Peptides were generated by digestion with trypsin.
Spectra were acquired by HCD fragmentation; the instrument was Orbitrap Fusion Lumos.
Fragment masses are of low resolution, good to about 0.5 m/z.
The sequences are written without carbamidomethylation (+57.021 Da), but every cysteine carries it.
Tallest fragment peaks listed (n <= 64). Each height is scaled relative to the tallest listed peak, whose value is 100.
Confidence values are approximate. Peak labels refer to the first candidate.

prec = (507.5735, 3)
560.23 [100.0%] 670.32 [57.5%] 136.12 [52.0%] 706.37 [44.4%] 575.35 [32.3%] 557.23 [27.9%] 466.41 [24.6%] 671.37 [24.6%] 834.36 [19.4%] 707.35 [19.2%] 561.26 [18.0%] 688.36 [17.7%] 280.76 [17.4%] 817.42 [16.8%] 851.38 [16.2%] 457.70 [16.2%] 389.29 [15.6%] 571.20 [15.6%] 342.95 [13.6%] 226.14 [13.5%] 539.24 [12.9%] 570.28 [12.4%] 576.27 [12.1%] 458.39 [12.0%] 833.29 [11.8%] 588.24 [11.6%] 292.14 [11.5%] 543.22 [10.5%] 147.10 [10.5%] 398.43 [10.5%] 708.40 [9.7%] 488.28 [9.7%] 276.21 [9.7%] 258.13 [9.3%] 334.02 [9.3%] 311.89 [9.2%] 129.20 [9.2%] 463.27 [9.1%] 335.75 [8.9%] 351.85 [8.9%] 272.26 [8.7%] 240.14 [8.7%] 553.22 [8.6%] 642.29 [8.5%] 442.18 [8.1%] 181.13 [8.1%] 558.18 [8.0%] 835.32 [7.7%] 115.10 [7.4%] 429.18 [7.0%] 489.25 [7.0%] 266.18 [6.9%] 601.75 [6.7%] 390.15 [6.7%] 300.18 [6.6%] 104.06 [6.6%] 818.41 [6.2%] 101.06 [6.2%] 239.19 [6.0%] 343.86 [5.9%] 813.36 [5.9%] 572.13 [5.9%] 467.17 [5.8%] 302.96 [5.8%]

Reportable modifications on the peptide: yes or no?
Nope.

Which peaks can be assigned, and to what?
136.12 imm Y; 266.18 b2; 280.76 y4^2; 335.75 b6^2; 463.27 y3; 539.24 b5-18; 543.22 y4-17; 557.23 b5; 558.18 b5 isotope; 560.23 y4; 561.26 y4 isotope; 670.32 b6 or y5-18; 688.36 y5; 833.29 b7; 834.36 y6-17; 835.32 y6-17 isotope; 851.38 y6

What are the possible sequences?
HQGSFIYQPCQR
Certainty: firm

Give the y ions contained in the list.
y3, y4, y5 and y6.

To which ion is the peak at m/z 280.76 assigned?
The peak at m/z 280.76 is y4^2: the last 4 residues (PCQR), charge 2+.